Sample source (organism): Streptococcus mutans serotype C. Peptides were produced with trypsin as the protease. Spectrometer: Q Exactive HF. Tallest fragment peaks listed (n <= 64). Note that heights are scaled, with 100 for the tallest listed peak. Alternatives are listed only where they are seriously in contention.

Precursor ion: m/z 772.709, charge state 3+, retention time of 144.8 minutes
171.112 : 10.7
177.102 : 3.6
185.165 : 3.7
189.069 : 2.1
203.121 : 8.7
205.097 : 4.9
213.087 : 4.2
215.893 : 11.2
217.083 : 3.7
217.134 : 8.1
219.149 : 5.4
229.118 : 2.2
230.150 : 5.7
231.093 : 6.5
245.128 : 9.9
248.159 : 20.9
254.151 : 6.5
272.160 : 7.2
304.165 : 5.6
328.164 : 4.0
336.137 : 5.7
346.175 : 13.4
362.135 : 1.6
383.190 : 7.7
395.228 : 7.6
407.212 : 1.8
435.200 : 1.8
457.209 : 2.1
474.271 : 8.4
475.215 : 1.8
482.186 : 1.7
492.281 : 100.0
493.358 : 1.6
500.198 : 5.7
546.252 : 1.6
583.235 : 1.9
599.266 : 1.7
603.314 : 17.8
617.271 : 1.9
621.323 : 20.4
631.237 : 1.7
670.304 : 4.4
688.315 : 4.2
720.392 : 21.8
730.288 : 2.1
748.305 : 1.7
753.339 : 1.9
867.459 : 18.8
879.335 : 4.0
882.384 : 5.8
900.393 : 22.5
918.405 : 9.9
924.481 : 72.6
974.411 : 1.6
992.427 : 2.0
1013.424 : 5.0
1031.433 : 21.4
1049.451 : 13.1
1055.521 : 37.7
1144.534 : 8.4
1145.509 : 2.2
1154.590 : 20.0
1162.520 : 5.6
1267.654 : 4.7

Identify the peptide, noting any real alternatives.
GLTESEATEMIVMGFVEPFTK - high, 99%

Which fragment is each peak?
492.281: y4
924.481: y8
1055.521: y9
900.393: b9-H2O
720.392: y6
1031.433: b10-H2O
248.159: y2
621.323: y5
1154.590: y10
867.459: y7
603.314: y5-H2O
346.175: int PFT
1049.451: b10
171.112: b2
918.405: b9
245.128: int PF
474.271: y4-H2O
217.134: int PF-CO
383.190: b4-H2O
395.228: y3
272.160: b3
254.151: b3-H2O
336.137: int MGF
230.150: y2-H2O
1162.520: b11
304.165: int GFV
205.097: int GF
670.304: b7-H2O
688.315: b7
328.164: int PFT-H2O
217.083: int ES
177.102: int GF-CO
229.118: int VE
189.069: int MG
617.271: b6
475.215: int EPFT
599.266: b6-H2O
362.135: int TEM

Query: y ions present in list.
y2, y3, y4, y5, y6, y7, y8, y9 and y10.

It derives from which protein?
Fe-S cluster assembly protein SufB (sufB, A0AAX1K1K6), residues 428 to 448.

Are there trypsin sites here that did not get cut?
The peptide contains none.